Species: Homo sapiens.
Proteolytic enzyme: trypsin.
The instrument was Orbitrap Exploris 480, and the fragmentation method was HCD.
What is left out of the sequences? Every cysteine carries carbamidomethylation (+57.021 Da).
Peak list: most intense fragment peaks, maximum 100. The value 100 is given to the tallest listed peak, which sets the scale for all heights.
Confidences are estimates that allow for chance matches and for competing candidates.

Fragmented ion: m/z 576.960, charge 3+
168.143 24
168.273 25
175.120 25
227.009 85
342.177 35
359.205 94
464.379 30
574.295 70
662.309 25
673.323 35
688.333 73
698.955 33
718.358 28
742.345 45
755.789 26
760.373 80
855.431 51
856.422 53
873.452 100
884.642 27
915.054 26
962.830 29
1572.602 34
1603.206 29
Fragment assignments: 873.452 [b8]; 359.205 [y3]; 760.373 [b7]; 688.333 [y6]; 574.295 [y5]; 856.422 [y8]; 855.431 [b8-H2O]; 742.345 [b7-H2O]; 342.177 [y3-NH3]; 673.323 [b6]; 175.120 [y1]
Putative peptide: (-17.03)-QVLPHDSLPANSQPSR (confidence 90%)
Mods: cyclisation to pyroglutamate on the N-terminus; Theoretical neutral mass: 1727.8591 Da; Cleavages seen: 7 of 15; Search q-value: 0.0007